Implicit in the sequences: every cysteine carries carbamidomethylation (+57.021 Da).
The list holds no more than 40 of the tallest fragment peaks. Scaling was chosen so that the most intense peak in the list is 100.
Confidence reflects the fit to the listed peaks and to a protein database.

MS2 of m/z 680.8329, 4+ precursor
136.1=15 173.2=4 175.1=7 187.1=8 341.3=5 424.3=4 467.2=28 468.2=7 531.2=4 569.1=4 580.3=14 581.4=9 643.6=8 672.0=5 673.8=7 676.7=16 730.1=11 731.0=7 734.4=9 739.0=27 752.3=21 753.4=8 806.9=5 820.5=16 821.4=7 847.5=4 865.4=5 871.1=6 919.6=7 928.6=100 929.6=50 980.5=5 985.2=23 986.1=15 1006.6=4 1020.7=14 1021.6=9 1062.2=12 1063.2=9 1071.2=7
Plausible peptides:
1. EEVPGRRGFPGYMYTDLATIYER	99%
Modified residues: none
Monoisotopic mass: 2719.3064 Da
Precursor mass error: -1.4 ppm
Intensity explained: 69%
Bond coverage: 9 of 22
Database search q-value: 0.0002
Neutral mass: 2719.302 Da
Interpreted peaks:
- Y immonium, 136.1
- y1, 175.1
- y5^2+, 341.3
- y3, 467.2
- y3 isotope, 468.2
- y4, 580.3
- p-H2O^4+, 676.7
- b13-H2O^2+, 730.1
- y6-H2O, 734.4
- b13^2+, 739.0
- y6, 752.3
- y6 isotope, 753.4
- b14^2+, 820.5
- y7, 865.4
- b15^2+, 871.1
- b16-H2O^2+, 919.6
- b16^2+, 928.6
- y8, 980.5
- b17^2+, 985.2
- b18^2+, 1020.7
- b19-H2O^2+, 1062.2
- b19^2+, 1071.2

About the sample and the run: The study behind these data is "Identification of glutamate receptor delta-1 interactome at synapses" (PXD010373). Derived from Mus musculus. The study maps proteins that bind the glutamate receptor delta-1 (GluD1) at developing synapses, to explain how it organises inhibitory synapses. GluD1 was immunoprecipitated from synaptic membrane fractions of postnatal day 15 mouse brains in three independent replicates, each compared with a control pull-down using total rabbit IgG. The sample: strain: Swiss; material: brain synaptic membrane fraction; time: postnatal day 15; extract: immunoprecipitation, on-bead tryptic digest. The protease here was trypsin. The measurements used Orbitrap Fusion Lumos as the mass spectrometer and HCD for fragmentation. Fragment m/z values are accurate only to about 0.5.